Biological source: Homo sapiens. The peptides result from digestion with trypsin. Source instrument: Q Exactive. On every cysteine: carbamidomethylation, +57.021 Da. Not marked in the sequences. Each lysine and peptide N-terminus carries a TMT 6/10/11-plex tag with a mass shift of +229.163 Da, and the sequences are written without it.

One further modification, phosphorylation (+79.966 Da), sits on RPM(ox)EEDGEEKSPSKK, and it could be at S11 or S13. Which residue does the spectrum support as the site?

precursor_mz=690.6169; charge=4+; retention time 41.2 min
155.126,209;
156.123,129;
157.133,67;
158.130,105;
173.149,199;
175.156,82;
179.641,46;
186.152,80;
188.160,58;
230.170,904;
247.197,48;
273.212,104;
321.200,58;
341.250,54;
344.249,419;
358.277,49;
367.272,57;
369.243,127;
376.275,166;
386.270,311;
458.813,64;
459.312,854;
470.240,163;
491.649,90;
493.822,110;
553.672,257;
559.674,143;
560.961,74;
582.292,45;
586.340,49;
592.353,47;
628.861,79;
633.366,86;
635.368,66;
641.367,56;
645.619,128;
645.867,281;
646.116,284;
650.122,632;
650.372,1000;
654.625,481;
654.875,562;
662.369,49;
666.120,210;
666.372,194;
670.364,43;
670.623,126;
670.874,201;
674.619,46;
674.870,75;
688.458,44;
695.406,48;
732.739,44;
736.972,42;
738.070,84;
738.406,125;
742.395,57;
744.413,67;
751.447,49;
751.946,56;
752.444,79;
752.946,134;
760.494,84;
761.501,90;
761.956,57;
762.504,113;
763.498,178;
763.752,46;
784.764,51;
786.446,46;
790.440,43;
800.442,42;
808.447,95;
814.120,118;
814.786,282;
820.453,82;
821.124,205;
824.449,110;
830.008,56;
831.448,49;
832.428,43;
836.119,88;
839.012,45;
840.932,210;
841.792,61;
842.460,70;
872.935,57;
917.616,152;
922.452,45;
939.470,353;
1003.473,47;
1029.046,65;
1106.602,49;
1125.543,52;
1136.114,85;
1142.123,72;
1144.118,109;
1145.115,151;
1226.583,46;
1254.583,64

RPM(ox)EEDGEEKS(ph)PSKK, with S11 as the site. The fragment evidence, y4++ at 459.312 and y4 at 917.616, agrees with S11 but not with S13.

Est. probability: 99%
Fragment ions: y1 (376.275); y2++ (367.272); y4 (917.616); y4++ (459.312); b1 (386.270); b6 (1003.473); y5-H3PO4++ (493.822); y7-H3PO4++ (736.972); y9-H3PO4++ (830.008); b4-CH4SO (695.406); b5-CH4SO (824.449); b6-CH4SO (939.470); b9-CH4SO (1254.583); b11-H3PO4++ (872.935); a1 (358.277); precursor-H3PO4++++ (666.120); precursor-CH4SO++++ (674.619); cleaved tag (230.170); precursor-H3PO4++++ 13C (666.372); precursor-CH4SO++++ 13C (674.870)